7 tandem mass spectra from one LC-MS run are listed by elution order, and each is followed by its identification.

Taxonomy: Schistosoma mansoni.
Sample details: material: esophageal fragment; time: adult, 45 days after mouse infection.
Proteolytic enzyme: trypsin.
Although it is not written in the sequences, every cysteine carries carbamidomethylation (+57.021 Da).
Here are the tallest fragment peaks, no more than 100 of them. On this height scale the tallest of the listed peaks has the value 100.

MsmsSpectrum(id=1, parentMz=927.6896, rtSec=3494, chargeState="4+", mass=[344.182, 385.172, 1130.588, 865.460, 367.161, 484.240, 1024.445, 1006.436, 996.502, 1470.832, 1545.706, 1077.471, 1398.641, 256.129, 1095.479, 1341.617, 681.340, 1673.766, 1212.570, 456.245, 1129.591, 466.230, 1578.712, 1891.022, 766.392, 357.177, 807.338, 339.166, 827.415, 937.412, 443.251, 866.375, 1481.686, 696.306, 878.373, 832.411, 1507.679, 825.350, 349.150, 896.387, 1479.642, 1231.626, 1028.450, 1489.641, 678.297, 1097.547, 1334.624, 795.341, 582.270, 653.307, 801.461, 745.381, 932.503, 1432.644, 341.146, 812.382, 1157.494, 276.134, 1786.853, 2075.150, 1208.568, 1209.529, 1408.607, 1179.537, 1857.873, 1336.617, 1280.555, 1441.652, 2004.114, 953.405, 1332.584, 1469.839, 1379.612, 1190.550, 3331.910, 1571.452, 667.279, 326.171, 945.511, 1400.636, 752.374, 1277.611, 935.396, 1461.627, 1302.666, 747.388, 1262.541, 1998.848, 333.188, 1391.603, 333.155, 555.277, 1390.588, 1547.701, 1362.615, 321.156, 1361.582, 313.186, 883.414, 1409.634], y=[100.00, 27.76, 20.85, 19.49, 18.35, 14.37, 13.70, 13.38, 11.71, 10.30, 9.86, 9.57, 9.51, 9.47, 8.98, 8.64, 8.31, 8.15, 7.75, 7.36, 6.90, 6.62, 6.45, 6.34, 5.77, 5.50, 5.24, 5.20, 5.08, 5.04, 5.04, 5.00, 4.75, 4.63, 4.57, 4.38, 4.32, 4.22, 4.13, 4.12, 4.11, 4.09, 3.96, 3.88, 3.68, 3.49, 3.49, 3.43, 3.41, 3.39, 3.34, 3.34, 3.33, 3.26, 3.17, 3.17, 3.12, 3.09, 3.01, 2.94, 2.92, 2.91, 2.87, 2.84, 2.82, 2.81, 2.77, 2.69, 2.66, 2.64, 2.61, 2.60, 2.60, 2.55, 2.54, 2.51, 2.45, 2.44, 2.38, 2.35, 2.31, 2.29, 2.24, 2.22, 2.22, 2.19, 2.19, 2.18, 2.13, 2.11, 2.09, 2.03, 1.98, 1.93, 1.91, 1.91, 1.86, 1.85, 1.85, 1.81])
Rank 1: IAPSHM(+15.99)LVMTDEGFQIAGAAEGGGHSAASAPGTEVPVE (prob. 0.90)
PTMs: oxidation on M6
Calculated mass: 3706.7243 Da
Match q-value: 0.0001
Order not fixed by the main ion series: I1-M6, G18-A30, P31-E34, P36-E38
Fragment ions:
256.13  internal-APS
313.19  internal-QIA
326.17  y3-18
333.16  internal-GFQ
344.18  y3
385.17  internal-PGTE
443.25  y4
484.24  internal-PGTEV
582.27  internal-PSHM(+15.99)L
653.31  b6
681.34  internal-PSHM(+15.99)LV
766.39  b7
801.46  b8-64
827.42  y8
865.46  b8
932.50  b9-64
996.50  b9
1097.55  b10
1212.57  b11
1277.61  b12-64
1341.62  b12
1398.64  b13
1432.64  b30-17^2+
1545.71  b14
1673.77  b15
1786.85  b16
1857.87  b17
Probable second peptide in the scan: LLVSPRPPSPVTHSPPPEIAQSLATPSLSPSLDSAR (4+, m/z 926.25): y3 333.19, y7 745.38, y8 832.41, y11 1129.59

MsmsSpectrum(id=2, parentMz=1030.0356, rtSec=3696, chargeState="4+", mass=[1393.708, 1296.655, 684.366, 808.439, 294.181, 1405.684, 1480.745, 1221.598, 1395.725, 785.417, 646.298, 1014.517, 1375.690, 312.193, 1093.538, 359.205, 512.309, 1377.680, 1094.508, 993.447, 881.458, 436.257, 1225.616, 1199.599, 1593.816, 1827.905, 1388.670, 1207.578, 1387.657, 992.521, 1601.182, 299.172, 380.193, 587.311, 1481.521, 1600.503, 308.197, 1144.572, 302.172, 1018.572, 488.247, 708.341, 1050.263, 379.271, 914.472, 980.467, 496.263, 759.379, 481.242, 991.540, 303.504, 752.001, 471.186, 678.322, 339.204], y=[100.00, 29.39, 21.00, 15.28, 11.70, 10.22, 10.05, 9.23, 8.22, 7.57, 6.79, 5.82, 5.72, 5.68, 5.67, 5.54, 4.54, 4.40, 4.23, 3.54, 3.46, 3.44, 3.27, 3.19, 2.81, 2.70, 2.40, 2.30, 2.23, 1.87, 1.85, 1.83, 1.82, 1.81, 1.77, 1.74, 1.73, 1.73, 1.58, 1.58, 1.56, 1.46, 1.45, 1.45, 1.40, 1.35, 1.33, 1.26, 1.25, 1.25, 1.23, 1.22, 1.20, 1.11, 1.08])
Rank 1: LNASPNQRPDQPSPPIQMLQPLTISPPGQTQTPVESPR (prob. 0.90)
PTMs: none
Calculated mass: 4116.1062 Da
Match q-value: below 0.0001
Order not fixed by the main ion series: L1-A3, S4-R8, P9-D10, P12-S13, P14-T23, G28-Q29, T30-Q31, S36-R38
Fragment ions:
294.18  internal-PLT-18
299.17  b3
302.17  internal-TIS
308.20  internal-PPI
312.19  internal-PLT
339.20  internal-PIQ
359.21  y3
380.19  internal-PPGQ
436.26  internal-PPIQ
481.24  b9-17^2+
488.25  y4
496.26  internal-PNQR
512.31  internal-PLTIS
587.31  y5
684.37  y6
708.34  internal-PNQRPD
785.42  y7
881.46  b8
1014.52  y9
1093.54  b10
1199.60  y11
1221.60  b11
1296.66  y12
1375.69  y13-18
1377.68  a13
1387.66  b13-18
1388.67  b13-17
1393.71  y13
1405.68  b13
1480.75  y14
1593.82  y15

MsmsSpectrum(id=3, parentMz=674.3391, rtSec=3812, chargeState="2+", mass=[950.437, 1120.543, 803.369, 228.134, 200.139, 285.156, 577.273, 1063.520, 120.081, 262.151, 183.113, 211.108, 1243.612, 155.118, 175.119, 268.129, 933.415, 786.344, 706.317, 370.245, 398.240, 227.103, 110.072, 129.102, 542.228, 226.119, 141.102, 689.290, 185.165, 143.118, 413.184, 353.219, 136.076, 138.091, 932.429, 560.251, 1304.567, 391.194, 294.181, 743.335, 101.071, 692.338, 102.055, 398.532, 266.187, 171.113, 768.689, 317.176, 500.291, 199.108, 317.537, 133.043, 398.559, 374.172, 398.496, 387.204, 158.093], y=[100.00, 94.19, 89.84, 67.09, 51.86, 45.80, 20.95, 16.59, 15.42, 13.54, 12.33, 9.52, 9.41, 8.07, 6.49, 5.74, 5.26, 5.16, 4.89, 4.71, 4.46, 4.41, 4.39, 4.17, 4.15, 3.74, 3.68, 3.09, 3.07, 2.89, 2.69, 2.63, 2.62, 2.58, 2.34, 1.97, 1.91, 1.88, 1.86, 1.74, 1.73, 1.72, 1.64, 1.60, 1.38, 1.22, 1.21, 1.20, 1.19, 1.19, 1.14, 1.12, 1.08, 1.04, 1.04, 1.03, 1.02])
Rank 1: NLGIFPEWESR (prob. 0.99)
PTMs: none
Calculated mass: 1346.6619 Da
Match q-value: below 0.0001
Protein match: Glycogen debranching enzyme (A0A3Q0KC14)
Residues: 161-171
Order not fixed by the main ion series: N1-L2
Fragment ions:
102.06  Imm-E
120.08  Imm-F
143.12  internal-LG-28
158.09  y1-17
171.11  internal-LG
175.12  y1
199.11  internal-PE-28
200.14  a2
211.11  b2-17
227.10  internal-PE
228.13  b2
262.15  y2
268.13  b3-17
285.16  b3
370.25  a4
374.17  y3-17
391.19  y3
398.24  b4
413.18  internal-PEW
542.23  internal-PEWE
560.25  y4-17
577.27  y4
689.29  y5-17
706.32  y5
786.34  y6-17
803.37  y6
932.43  y7-18
933.42  y7-17
950.44  y7
1063.52  y8
1120.54  y9

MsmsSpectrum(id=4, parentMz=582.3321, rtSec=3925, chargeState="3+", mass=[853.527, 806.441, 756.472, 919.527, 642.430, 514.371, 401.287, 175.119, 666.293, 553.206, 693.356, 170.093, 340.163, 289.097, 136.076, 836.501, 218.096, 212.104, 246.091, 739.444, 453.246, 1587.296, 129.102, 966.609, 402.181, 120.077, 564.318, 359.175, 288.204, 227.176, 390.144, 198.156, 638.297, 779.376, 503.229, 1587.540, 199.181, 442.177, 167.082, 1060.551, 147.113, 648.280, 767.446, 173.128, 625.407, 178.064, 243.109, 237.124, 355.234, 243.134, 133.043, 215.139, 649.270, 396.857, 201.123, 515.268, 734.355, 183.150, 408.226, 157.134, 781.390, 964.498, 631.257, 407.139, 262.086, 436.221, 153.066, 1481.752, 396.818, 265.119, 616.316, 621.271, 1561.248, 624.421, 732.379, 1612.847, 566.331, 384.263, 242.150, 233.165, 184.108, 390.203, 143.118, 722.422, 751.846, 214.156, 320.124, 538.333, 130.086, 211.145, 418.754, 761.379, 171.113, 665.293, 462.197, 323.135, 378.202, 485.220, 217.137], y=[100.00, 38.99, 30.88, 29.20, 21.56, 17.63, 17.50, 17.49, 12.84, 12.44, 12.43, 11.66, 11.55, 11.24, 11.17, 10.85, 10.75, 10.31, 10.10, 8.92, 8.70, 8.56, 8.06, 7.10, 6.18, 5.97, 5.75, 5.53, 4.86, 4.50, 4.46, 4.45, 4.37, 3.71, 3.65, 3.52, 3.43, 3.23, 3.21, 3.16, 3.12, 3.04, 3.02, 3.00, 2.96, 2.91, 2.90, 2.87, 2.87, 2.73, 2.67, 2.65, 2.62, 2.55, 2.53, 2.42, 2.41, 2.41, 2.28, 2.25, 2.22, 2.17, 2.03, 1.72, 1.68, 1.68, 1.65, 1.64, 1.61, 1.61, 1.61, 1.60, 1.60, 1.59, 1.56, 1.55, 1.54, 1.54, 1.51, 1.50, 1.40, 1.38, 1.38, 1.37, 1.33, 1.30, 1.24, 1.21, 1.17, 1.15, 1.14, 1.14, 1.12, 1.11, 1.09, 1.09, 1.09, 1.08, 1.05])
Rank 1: YTCQILLPNQIILR (prob. 0.99)
PTMs: only the fixed ones
Calculated mass: 1743.9706 Da
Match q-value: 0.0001
Order not fixed by the main ion series: Y1-T2, C3-Q4
Fragment ions:
133.04  Imm-C(cam)
136.08  Imm-Y
175.12  y1
183.15  internal-LP-28
184.11  internal-PN-28
199.18  internal-IL-28
211.15  internal-LP
212.10  internal-PN
214.16  internal-QI-28
227.18  internal-IL
237.12  a2
242.15  internal-QI
243.11  internal-NQ
262.09  internal-TC
265.12  b2
288.20  y2
289.10  internal-CQ
340.16  internal-PNQ
355.23  internal-QIL
384.26  y3-17
390.14  internal-TCQ
401.29  y3
402.18  internal-CQI
407.14  b3-18
418.75  y7-17^2+
453.25  internal-LPNQ
503.23  internal-TCQI
514.37  y4
515.27  internal-CQIL
553.21  b4
566.33  internal-PNQII
625.41  y5-17
638.30  a5
642.43  y5
648.28  b5-18
649.27  b5-17
666.29  b5
739.44  y6-17
756.47  y6
779.38  b6
836.50  y7-17
853.53  y7
966.61  y8

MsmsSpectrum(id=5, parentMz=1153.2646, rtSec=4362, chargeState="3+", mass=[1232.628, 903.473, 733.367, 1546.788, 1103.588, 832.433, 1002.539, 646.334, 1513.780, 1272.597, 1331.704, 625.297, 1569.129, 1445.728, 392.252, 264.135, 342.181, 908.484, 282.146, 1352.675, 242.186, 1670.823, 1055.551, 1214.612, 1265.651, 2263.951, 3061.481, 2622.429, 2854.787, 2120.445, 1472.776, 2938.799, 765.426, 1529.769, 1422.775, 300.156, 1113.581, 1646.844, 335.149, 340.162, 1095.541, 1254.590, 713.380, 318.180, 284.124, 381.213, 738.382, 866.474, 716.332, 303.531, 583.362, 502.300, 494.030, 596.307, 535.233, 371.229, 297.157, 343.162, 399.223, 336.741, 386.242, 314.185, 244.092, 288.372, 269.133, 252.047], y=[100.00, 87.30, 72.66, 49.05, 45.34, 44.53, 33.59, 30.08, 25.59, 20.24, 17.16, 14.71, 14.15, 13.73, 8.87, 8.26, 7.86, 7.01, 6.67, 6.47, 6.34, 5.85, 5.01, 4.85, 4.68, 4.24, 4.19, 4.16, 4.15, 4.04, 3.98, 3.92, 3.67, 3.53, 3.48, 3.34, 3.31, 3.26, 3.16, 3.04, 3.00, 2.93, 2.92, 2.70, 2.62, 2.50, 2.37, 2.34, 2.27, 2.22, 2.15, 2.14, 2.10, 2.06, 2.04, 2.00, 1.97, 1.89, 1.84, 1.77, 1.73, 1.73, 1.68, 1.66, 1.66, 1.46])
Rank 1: LKPPFPADIGLFGCPTTVTNVETVAVSPTICR (prob. 0.90)
PTMs: only the fixed ones
Calculated mass: 3456.7785 Da
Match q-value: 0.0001
Protein match: NADH dehydrogenase [ubiquinone] flavoprotein 1, mitochondrial (A0A3Q0KC95)
Residues: 231-262
Order not fixed by the main ion series: L1-K2, P3-F5, P6-D8, I9-C14, P15-V18, P28-I30, C31-R32
Fragment ions:
242.19  b2
284.12  internal-PAD
300.16  internal-ADI
318.18  internal-GLF
335.15  y2
342.18  internal-PPF
343.16  internal-NVE
371.23  internal-TVAV
399.22  internal-DIGL
583.36  b5
625.30  internal-PPFPAD
646.33  y5
716.33  y6-17
733.37  y6
832.43  y7
866.47  b8
903.47  y8
1002.54  y9
1103.59  y10
1113.58  b21^2+
1214.61  y11-18
1232.63  y11
1331.70  y12
1445.73  y13
1513.78  b14
1529.77  y14-17
1546.79  y14
Probable second peptide in the scan: ENFLFDHCTVQNGLWCSSIGTNDAGIFTTR (3+, m/z 1154.20): b2 244.09, y7 765.43, y10 1095.54, y12 1265.65, y13 1352.68

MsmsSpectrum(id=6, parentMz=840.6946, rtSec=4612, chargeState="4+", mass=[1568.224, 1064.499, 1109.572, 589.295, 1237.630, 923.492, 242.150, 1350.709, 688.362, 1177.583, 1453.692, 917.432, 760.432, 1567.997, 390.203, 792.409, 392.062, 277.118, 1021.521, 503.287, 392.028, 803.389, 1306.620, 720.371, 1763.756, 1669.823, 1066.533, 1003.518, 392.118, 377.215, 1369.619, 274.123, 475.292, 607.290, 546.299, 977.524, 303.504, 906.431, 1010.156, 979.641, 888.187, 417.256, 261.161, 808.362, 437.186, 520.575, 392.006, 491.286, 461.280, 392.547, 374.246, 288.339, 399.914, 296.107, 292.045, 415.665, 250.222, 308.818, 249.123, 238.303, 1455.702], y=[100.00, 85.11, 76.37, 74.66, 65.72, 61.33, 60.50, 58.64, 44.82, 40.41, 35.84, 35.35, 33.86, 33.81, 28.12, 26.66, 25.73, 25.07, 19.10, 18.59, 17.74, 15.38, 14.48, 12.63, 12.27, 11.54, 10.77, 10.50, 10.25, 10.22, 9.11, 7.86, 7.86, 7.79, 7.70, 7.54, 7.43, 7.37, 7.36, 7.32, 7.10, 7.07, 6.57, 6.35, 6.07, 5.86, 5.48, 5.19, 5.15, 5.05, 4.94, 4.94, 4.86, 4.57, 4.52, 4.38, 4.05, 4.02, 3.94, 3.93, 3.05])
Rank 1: LQITPAVRLDTETTWANVLQWYTIEKNR (prob. 0.90)
PTMs: none
Calculated mass: 3358.7674 Da
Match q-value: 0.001
Order not fixed by the main ion series: L1-Q2, I3-V18, T23-I24, K26-R28
Fragment ions:
242.15  b2
417.26  y3
546.30  y4
760.43  y6
923.49  y7
1003.52  y16-17^2+
1109.57  y8
1237.63  y9
1350.71  y10

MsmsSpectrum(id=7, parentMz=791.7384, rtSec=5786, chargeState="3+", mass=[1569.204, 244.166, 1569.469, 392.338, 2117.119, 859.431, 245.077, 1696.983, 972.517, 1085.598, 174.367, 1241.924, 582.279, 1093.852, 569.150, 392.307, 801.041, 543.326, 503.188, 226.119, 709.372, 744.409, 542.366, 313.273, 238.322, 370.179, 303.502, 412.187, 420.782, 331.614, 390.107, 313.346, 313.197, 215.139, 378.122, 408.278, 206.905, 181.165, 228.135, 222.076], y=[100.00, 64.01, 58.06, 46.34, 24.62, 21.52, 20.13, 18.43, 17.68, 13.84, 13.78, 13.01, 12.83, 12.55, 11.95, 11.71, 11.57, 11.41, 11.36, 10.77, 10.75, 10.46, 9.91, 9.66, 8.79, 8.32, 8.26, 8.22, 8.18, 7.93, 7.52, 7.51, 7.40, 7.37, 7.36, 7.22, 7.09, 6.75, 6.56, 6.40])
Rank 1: ELDEICTSILNLLDNCLLPK (prob. 0.90)
PTMs: only the fixed ones
Calculated mass: 2372.1967 Da
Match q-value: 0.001
Protein match: 14-3-3 epsilon 2 (Q95W36)
Residues: 93-112
Order not fixed by the main ion series: E1-N11, N15-L18, P19-K20
Fragment ions:
215.14  a2
244.17  y2
390.11  internal-DNC
503.19  internal-LDNC
582.28  b5-18
744.41  y6
859.43  y7
972.52  y8
1085.60  y9